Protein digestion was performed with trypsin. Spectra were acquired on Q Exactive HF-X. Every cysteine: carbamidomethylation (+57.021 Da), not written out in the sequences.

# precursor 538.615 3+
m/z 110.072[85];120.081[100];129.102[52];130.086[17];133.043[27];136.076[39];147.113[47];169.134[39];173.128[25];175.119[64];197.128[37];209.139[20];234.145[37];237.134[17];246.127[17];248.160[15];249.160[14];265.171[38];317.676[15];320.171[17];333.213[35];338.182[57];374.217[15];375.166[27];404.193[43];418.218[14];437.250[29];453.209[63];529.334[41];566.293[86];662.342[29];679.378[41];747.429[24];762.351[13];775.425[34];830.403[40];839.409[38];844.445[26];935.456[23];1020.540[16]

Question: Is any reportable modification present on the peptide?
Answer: No.

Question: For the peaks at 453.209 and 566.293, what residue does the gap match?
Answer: Observed difference: 113.084. Matching residue: leucine or isoleucine (L/I). Residue mass: 113.084.

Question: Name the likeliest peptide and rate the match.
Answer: FNRPFLCILYDR - 0.98

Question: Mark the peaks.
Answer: 175.119 = y1; 453.209 = y3; 566.293 = y4; 679.378 = y5; 839.409 = y6; 418.218 = b3; 662.342 = b5; 775.425 = b6; 935.456 = b7; 747.429 = a6; 120.081 = F immonium; 133.043 = C(cam) immonium; 136.076 = Y immonium

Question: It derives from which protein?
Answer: Alpha-1-antiproteinase (SERPINA1, P34955, Bos taurus), residues 388 to 399.

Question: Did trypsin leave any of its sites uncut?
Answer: Zero.